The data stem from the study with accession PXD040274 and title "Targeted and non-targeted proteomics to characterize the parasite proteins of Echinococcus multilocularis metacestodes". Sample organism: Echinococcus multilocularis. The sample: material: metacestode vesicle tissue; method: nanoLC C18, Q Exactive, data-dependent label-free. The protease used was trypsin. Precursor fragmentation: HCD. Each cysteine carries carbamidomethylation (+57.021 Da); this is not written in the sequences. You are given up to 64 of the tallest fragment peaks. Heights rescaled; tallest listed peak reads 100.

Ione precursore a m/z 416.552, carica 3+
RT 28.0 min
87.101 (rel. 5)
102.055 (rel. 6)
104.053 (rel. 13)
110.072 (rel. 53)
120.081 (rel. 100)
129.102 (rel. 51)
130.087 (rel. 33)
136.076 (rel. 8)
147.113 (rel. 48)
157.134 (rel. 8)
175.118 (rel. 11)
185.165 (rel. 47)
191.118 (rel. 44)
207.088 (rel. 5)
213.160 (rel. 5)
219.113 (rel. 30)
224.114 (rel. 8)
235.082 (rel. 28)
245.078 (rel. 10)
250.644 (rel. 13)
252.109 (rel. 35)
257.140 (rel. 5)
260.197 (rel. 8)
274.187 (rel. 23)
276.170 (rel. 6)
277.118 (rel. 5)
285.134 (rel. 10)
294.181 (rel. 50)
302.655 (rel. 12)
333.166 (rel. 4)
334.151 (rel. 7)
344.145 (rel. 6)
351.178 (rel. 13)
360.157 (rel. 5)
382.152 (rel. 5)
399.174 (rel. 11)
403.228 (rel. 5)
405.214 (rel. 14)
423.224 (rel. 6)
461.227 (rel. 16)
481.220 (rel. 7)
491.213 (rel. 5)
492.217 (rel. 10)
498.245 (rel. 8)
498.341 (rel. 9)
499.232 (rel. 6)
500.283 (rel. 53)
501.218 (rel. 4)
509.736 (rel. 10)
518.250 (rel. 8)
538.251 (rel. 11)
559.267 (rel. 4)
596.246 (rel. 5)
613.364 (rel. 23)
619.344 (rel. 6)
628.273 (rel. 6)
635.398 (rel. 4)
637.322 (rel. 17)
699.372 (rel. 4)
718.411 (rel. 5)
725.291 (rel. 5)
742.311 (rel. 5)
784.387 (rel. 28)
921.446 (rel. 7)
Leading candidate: LVNHFVDEFK
How sure: 0.99
Elemental formula: C59H86N14O16
Calculated monoisotopic mass: 1246.6346 Da
Matched intensity: 63%
Protein: Heat shock 70 kDa protein 4 (EmuJ_001085100, A0A068YLP5)
Position in protein: 237-246
Species: Echinococcus multilocularis
Stretches of unproven order: L1-V2
Annotated peaks:
E immonium 102.055
H immonium 110.072
F immonium 120.081
y1-H2O 129.102
y1-NH3 130.087
y1 147.113
a2 185.165
b2 213.160
int(NH-CO) 224.114
int(DE) 245.078
int(NH) 252.109
int(HF-CO) 257.140
y2-H2O 276.170
int(EF) 277.118
int(HF) 285.134
y2 294.181
int(VDE) 344.145
int(VNH) 351.178
int(NHF) 399.174
y3-H2O 405.214
y3 423.224
y7²⁺ 461.227
int(FVDE) 491.213
int(VNHF) 498.245
int(HFVD) 499.232
y8-NH3²⁺ 509.736
y8²⁺ 518.250
y4 538.251
y9-NH3²⁺ 559.267
y5 637.322
y6 784.387
y7 921.446